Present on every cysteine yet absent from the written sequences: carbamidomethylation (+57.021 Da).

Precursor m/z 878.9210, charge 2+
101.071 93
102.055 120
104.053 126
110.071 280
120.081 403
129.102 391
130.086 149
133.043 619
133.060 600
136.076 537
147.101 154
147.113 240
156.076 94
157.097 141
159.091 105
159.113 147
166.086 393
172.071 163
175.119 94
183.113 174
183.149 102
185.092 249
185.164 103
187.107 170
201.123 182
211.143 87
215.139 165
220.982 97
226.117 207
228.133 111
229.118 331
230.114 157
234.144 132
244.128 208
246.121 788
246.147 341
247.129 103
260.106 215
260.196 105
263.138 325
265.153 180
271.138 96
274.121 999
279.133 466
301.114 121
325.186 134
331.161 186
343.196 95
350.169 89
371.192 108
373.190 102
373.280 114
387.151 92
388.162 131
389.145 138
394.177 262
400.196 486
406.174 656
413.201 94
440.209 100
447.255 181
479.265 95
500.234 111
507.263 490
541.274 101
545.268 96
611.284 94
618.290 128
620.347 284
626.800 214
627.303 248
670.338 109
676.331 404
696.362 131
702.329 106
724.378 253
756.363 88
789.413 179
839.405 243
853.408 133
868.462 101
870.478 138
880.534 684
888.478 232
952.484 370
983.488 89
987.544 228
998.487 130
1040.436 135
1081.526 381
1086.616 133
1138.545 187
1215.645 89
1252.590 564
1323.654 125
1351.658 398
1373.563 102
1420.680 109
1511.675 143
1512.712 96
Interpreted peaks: 406.174 (y3+) | 133.043 (imm(C(cam))) | 133.060 (y1+) | 1252.590 (b11+) | 136.076 (imm(Y)) | 400.196 (b3+) | 676.331 (b12++) | 1351.658 (b12+) | 1081.526 (b9+) | 952.484 (b8+) | 246.147 (y2+) | 229.118 (y2-NH3+) | 263.138 (b2+) | 110.071 (imm(H)) | 724.378 (b6+) | 627.303 (b11++ isotope) | 839.405 (b7+) | 626.800 (b11++) | 1138.545 (b10+) | 1511.675 (b13+) | 389.145 (y3-NH3+) | 325.186 (internal PNI) | 388.162 (y3-H2O+) | 618.290 (b11-NH3++) | 301.114 (internal EGN) | 102.055 (imm(E)) | 228.133 (y2-H2O+) | 373.190 (internal VCL) | 541.274 (b9++) | 440.209 (internal PNID) | 271.138 (internal GNV) | 611.284 (b5+)
First choice: VYHPNIDLEGNVCLN, firm, 99%
Chemical formula: C76H117N21O25S
Calculated monoisotopic mass: 1755.8250 Da
Error: +1.4 ppm
Share of listed intensity explained: 41%
Cleavages seen: 12 of 14
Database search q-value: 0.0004
Specificity: one end was not made by the enzyme
Order not fixed by the main ion series: V1-Y2, P4-N5

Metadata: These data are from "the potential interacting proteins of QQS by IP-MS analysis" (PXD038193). Derived from Arabidopsis thaliana. Conditions of this sample: material: anthers; time: flower stage 12-15; genotype: QQS overexpression (35S:QQS-GFP); extract: anti-GFP immunoprecipitation. Proteolytic enzyme: trypsin. The fragmentation method was HCD, and the measurements were made on LTQ.